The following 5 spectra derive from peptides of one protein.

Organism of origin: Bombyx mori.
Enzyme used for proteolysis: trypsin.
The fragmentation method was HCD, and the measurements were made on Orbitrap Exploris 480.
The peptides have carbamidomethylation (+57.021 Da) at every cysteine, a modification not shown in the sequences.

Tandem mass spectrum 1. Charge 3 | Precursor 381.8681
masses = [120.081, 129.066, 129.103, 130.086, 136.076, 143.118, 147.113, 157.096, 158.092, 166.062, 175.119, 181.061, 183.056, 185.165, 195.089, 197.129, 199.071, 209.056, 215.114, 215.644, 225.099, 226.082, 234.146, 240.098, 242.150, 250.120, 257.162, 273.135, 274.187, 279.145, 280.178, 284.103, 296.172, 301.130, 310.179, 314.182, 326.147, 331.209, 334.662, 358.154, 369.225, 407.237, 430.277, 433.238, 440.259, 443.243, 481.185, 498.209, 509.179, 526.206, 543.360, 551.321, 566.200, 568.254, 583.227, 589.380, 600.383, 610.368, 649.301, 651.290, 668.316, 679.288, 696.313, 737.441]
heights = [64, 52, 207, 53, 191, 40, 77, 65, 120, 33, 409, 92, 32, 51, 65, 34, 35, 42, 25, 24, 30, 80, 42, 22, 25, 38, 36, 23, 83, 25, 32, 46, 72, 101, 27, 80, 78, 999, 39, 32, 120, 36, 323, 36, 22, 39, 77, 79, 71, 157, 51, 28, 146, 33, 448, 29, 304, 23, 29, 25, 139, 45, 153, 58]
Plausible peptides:
- ENYHGLVGVR | 0.99
Annotation: [(129.103, "int VG-CO"), (136.076, "imm(Y)"), (157.096, "int VG"), (158.092, "y1-NH3"), (175.119, "y1"), (195.089, "int HG"), (215.644, "y4++"), (226.082, "b2-H2O"), (257.162, "y2-NH3"), (273.135, "int YH-CO"), (274.187, "y2"), (301.130, "int YH"), (314.182, "y3-NH3"), (331.209, "y3"), (369.225, "y7++"), (407.237, "int HGLV"), (430.277, "y4"), (526.206, "b4-H2O"), (543.360, "y5"), (583.227, "b5-H2O"), (600.383, "y6"), (696.313, "b6-H2O"), (737.441, "y7")]

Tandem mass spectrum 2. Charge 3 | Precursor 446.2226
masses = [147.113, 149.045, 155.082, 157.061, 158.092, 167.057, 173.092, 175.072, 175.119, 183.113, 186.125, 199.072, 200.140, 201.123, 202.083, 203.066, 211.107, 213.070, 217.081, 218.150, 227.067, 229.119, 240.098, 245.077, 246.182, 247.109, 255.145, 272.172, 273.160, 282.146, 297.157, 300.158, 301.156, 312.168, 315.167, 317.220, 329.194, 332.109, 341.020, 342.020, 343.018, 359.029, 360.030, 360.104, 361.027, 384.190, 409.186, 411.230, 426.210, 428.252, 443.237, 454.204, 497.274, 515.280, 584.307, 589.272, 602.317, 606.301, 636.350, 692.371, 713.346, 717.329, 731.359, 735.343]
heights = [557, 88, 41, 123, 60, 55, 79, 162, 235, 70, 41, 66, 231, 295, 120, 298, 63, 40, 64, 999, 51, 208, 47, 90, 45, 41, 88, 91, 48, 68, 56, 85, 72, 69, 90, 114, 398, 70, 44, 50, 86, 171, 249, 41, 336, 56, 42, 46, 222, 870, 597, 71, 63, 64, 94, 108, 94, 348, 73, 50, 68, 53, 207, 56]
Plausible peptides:
- KGELSSEYNGPR | 0.99
Annotation: [(155.082, "int GP"), (157.061, "int SS-H2O"), (158.092, "y1-NH3"), (175.072, "int SS"), (175.119, "y1"), (183.113, "int LS-H2O"), (186.125, "b2"), (199.072, "int SE-H2O"), (201.123, "int LS"), (217.081, "int SE"), (255.145, "y2-NH3"), (272.172, "y2"), (282.146, "int GEL-H2O"), (297.157, "b3-H2O"), (300.158, "int GEL"), (312.168, "y3-NH3"), (315.167, "b3"), (329.194, "y3"), (426.210, "y4-NH3"), (428.252, "b4"), (443.237, "y4"), (497.274, "b5-H2O"), (515.280, "b5"), (584.307, "b6-H2O"), (589.272, "y5-NH3"), (602.317, "b6"), (606.301, "y5"), (713.346, "b7-H2O"), (717.329, "y6-H2O"), (731.359, "b7"), (735.343, "y6")]

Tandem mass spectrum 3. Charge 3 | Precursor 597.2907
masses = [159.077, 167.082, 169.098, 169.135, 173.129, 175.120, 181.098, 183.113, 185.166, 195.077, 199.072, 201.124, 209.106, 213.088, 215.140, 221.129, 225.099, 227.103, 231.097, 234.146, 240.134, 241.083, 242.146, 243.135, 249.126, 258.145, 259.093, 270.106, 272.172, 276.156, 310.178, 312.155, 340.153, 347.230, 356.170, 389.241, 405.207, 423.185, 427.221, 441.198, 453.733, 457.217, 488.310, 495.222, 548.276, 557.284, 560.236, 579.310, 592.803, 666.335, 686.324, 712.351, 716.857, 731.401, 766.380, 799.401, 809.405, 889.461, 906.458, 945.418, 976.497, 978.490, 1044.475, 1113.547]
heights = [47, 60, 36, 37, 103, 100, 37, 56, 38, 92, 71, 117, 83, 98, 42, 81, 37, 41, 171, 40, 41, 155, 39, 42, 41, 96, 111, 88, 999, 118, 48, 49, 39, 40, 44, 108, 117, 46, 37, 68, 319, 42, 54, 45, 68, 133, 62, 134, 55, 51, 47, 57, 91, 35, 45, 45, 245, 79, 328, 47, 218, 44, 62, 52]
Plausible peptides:
- EEVTFAHSSANEVLEK | 0.99
Annotation: [(231.097, "a2"), (241.083, "b2-H2O"), (258.145, "y2-H2O"), (259.093, "b2"), (276.156, "y2"), (340.153, "b3-H2O"), (356.170, "int FAH"), (389.241, "y3"), (441.198, "b4-H2O"), (488.310, "y4"), (548.276, "y10-H2O++"), (557.284, "y10++"), (592.803, "y11++"), (666.335, "y12++"), (716.857, "y13++"), (731.401, "y6"), (766.380, "y14++"), (889.461, "y8"), (976.497, "y9"), (1113.547, "y10")]

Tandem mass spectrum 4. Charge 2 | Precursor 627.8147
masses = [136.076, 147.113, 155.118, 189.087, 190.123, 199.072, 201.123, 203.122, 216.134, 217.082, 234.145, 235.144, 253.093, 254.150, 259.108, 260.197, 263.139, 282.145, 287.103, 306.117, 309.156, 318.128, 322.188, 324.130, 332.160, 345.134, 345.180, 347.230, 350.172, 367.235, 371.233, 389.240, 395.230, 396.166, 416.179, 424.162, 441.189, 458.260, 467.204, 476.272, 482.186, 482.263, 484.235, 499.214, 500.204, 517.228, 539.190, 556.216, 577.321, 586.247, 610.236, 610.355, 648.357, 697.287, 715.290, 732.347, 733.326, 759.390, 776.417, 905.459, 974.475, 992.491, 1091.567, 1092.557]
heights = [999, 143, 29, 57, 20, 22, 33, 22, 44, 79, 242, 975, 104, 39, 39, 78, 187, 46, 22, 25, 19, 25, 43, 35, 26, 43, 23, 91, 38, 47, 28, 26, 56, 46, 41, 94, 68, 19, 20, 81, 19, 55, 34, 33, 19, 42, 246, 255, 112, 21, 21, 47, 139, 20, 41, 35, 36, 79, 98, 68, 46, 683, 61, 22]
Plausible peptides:
- YVSEQATSELK | 0.99
Annotation: [(136.076, "imm(Y)"), (147.113, "y1"), (189.087, "int TS"), (199.072, "int SE-H2O"), (217.082, "int SE"), (235.144, "a2"), (260.197, "y2"), (263.139, "b2"), (318.128, "int TSE"), (332.160, "b3-H2O"), (350.172, "b3"), (371.233, "y3-H2O"), (389.240, "y3"), (416.179, "int SEQA"), (458.260, "y4-H2O"), (476.272, "y4"), (577.321, "y5"), (648.357, "y6"), (759.390, "y7-NH3"), (776.417, "y7"), (905.459, "y8"), (974.475, "y9-H2O"), (992.491, "y9"), (1091.567, "y10")]

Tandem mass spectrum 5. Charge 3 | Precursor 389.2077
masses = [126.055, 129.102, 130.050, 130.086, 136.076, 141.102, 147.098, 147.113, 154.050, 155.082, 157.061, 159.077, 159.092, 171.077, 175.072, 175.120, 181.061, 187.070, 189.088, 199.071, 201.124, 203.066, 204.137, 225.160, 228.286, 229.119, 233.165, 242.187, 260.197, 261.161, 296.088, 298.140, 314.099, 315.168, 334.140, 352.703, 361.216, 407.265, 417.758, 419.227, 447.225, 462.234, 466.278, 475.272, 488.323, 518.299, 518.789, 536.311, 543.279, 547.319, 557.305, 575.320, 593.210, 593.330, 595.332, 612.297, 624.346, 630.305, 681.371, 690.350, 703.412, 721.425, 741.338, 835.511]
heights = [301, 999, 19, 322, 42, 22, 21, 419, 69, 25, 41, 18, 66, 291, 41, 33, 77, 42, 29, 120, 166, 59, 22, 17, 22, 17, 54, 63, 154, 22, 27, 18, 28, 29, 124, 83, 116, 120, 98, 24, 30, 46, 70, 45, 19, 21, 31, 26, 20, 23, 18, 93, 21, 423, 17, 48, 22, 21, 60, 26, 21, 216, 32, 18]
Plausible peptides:
- ESDLKGEFLK | 0.99
Annotation: [(129.102, "y1-H2O"), (130.086, "y1-NH3"), (147.113, "y1"), (159.077, "int GE-CO"), (175.072, "int SD-CO"), (187.070, "int GE"), (189.088, "a2"), (199.071, "b2-H2O"), (201.124, "int DL-CO"), (203.066, "int SD"), (204.137, "y3++"), (229.119, "int DL"), (233.165, "int FL-CO"), (242.187, "y2-H2O"), (260.197, "y2"), (261.161, "int FL"), (314.099, "b3-H2O"), (315.168, "int KGE"), (334.140, "int GEF"), (352.703, "y6-NH3++"), (361.216, "y6++"), (407.265, "y3"), (417.758, "y7++"), (447.225, "int GEFL"), (462.234, "int KGEF"), (475.272, "y8++"), (518.299, "y4-H2O"), (518.789, "y9++"), (536.311, "y4"), (575.320, "y5-H2O"), (593.330, "y5"), (612.297, "b6-H2O"), (630.305, "b6"), (703.412, "y6-H2O"), (721.425, "y6"), (741.338, "b7-H2O")]

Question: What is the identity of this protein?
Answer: Protein disulfide-isomerase (erp57, Q587N3).

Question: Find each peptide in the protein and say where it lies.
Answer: KGELSSEYNGPR (106-117), ESDLKGEFLK (161-170), EEVTFAHSSANEVLEK (177-192), ENYHGLVGVR (233-242), YVSEQATSELK (466-476).

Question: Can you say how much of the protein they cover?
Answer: Of the 491 residues in the protein, the peptides cover 59, or 12%.